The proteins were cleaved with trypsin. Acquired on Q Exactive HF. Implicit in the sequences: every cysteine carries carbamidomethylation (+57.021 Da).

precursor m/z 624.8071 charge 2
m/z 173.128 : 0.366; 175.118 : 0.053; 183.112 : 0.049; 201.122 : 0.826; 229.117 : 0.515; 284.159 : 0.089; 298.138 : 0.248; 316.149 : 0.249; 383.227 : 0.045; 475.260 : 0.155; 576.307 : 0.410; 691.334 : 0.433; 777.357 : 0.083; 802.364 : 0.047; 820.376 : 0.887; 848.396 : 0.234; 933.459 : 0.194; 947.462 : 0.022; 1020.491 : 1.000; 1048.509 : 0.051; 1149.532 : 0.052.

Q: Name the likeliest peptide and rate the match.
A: VESIEDTGSGVR - 0.99

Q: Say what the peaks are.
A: 175.12 y1+, 475.26 y5+, 576.31 y6+, 691.33 y7+, 820.38 y8+, 933.46 y9+, 1020.49 y10+, 1149.53 y11+, 229.12 b2+, 316.15 b3+, 802.36 y8-H2O+, 298.14 b3-H2O+, 201.12 a2+

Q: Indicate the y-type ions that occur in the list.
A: y1, y5, y6, y7, y8, y9, y10 and y11.

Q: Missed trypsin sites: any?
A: No, none.